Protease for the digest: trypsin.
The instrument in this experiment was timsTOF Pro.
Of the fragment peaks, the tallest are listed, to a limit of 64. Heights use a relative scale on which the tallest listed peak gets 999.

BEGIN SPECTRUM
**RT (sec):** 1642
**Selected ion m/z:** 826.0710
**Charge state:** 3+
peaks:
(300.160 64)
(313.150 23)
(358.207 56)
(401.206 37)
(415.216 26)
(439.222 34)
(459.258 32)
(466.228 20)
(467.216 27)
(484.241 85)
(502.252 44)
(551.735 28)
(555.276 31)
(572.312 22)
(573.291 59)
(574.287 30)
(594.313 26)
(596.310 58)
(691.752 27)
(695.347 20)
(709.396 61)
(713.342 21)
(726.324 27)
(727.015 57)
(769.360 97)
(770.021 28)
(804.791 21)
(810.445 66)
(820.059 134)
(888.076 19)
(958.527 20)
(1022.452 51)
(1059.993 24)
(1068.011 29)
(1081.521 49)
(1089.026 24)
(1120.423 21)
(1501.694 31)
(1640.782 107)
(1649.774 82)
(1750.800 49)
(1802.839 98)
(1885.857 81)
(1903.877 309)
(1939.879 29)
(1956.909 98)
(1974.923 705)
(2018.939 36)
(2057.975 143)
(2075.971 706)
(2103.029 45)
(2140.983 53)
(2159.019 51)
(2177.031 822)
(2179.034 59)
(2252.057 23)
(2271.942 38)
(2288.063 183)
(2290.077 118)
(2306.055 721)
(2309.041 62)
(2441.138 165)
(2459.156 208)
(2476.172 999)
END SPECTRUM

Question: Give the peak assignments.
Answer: b3 at 300.160, int TPN at 313.150, y3 at 358.207, b4 at 401.206, y4 at 459.258, b5-H2O at 484.241, b5 at 502.252, b6-H2O at 555.276, b6 at 573.291, y5 at 596.310, y6 at 709.396, y20(3+) at 769.360, y7 at 810.445, parent-H2O(3+) at 820.059, b19(2+) at 1059.993, y19(2+) at 1089.026, y15 at 1802.839, y16-H2O at 1885.857, y16 at 1903.877, y17-H2O at 1956.909, y17 at 1974.923, y18-H2O at 2057.975, y18 at 2075.971, y19-H2O at 2159.019, y19 at 2177.031, y20-H2O at 2288.063, y20 at 2306.055, parent at 2476.172

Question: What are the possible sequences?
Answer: GLETTATYNHSDQTFTIHTPNK
P(correct): 90%
Also possible: nothing close